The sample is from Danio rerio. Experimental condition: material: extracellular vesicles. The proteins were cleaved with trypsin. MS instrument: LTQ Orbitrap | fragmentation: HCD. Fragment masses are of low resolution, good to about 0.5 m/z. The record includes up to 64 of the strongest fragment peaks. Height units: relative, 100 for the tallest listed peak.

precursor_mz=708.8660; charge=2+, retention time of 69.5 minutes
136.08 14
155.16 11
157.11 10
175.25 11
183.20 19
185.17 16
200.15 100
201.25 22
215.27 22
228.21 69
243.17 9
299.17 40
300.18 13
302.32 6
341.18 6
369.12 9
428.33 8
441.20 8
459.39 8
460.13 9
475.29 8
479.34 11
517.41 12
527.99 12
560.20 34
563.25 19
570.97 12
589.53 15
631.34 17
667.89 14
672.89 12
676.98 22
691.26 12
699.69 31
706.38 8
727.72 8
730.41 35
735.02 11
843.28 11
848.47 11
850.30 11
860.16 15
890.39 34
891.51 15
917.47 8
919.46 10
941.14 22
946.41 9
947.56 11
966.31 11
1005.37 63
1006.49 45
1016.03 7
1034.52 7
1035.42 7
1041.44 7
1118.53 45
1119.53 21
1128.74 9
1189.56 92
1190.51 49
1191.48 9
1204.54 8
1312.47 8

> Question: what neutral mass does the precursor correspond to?
Neutral mass: 1415.717 Da; formula: (m/z − 1.00728) × 2.

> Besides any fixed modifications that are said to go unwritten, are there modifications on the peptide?
Yes, the peptide has carbamidomethylation on C6.

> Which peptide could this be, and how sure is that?
NIALDC[+57.0215]VATNVAR [very strong, 99%]

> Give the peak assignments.
- y4, 459.39
- y5, 560.20
- y6, 631.34
- y7, 730.41
- y8, 890.39
- y9, 1005.37
- y10, 1118.53
- y11, 1189.56
- b3, 299.17
- y1-H2O, 157.11
- y4-H2O, 441.20
- a2, 200.15
- b2 or y2-H2O, 228.21
- precursor-H2O 2+, 699.69
- y8 isotope, 891.51
- y9 isotope, 1006.49
- y10 isotope, 1119.53
- y11 isotope, 1190.51

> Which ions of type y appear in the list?
y4, y5, y6, y7, y8, y9, y10 and y11.

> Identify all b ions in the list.
b3.

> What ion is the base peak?
Peak m/z 200.15 -> a2: the first 2 residues (NI), charge 1+, minus CO.